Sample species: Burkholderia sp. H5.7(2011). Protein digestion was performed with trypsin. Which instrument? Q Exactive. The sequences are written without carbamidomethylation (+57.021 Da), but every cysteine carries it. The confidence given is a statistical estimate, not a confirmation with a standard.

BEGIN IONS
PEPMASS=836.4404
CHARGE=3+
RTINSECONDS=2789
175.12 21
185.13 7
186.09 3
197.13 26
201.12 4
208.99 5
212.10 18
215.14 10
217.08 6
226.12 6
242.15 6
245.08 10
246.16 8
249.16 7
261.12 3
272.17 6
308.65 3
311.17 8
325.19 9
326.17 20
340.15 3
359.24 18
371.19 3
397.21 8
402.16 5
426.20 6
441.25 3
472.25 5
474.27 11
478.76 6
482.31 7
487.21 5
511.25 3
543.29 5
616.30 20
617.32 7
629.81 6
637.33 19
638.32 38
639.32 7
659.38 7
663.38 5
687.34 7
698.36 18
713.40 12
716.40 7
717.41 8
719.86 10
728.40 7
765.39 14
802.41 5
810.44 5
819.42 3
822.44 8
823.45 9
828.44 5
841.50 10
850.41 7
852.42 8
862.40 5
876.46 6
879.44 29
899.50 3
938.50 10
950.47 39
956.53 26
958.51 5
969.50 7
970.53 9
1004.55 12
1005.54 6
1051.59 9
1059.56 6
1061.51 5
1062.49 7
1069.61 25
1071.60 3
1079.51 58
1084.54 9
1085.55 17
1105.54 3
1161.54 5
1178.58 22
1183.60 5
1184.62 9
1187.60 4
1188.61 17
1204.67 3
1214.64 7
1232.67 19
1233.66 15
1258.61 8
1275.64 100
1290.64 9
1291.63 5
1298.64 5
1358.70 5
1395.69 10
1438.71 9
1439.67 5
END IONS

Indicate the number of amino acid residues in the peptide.
It has 22 residues.

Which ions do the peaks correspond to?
[(175.12, "y1"), (185.13, "AL internal"), (186.09, "AN internal"), (197.13, "PV internal"), (201.12, "a2"), (226.12, "PQ internal"), (242.15, "AGL internal"), (261.12, "YP internal"), (325.19, "PQV internal"), (326.17, "PVE internal"), (359.24, "y3"), (397.21, "PVEA internal"), (441.25, "b8-H2O++"), (472.25, "PQVF internal"), (474.27, "y4"), (478.76, "b9++"), (511.25, "PVEAN internal"), (629.81, "y11-NH3++"), (637.33, "y5"), (638.32, "y11++"), (639.32, "PVEANQ internal"), (663.38, "b6-H2O"), (719.86, "y12++"), (765.39, "y6"), (862.40, "y7-NH3"), (879.44, "y7"), (899.50, "b8"), (938.50, "b9-H2O"), (950.47, "y8"), (956.53, "b9"), (1051.59, "b10-H2O"), (1061.51, "y9-H2O"), (1062.49, "y9-NH3"), (1069.61, "b10"), (1079.51, "y9"), (1178.58, "y10"), (1204.67, "a11"), (1232.67, "b11"), (1258.61, "y11-NH3"), (1275.64, "y11"), (1438.71, "y12")]

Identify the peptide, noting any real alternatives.
EVKPQVFAGLYPVEANQYDALR
ID confidence: 0.99

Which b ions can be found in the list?
b8, b9, b10 and b11.

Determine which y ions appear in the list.
y1, y3, y4, y5, y6, y7, y8, y9, y10, y11 and y12.

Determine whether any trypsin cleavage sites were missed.
No missed sites.

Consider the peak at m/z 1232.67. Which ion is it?
For m/z 1232.67, the assignment is b11: the first 11 residues (EVKPQVFAGLY), charge 1+.